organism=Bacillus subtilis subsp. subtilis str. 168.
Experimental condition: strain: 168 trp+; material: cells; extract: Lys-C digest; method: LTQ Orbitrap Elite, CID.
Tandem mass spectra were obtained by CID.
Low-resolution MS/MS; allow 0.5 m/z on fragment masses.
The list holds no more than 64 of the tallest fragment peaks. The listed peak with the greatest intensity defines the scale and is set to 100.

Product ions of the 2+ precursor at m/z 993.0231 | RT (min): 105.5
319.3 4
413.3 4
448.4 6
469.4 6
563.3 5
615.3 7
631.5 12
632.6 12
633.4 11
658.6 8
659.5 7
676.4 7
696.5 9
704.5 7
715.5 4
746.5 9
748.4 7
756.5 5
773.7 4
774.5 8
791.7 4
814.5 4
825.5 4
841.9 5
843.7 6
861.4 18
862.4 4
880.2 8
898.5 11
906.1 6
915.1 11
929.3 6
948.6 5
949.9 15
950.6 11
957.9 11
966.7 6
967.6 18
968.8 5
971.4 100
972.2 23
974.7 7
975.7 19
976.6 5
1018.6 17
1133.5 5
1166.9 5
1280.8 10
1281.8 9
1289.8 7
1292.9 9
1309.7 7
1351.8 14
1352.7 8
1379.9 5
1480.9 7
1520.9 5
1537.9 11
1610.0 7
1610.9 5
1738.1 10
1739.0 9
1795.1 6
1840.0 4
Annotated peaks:
- y3 +ATK, 319.3
- y4 +E, 448.4
- y5 +D, 563.3
- y6 +I, 676.4
- y9 +NID, 1018.6
- y10 +D, 1133.5
- y12 +GV, 1289.8
- y18(2+), 915.1
- b4, 469.4
- b7 +AGV, 696.5
- b10 +GVD, 967.6
- b13 +NID, 1309.7
- b15 +ID, 1537.9
- b17 +EA, 1738.1
- y7-NH3, 774.5
- y18-H2O(2+), 906.1
- b10-NH3, 950.6
- b15-NH3, 1520.9
- b17 13C, 1739.0
Possible identities:
#1 [Carbamyl]-IVGRAGVGVDNIDIDEATK 0.85
Calculated monoisotopic mass: 1984.0225 Da
Matched intensity: 26%
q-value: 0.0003
Species: Bacillus subtilis
Neutral mass: 1984.032 Da
Residues the ladder does not order: V2-R4, A5-V7, G8-V9, N11-D13, T18-K19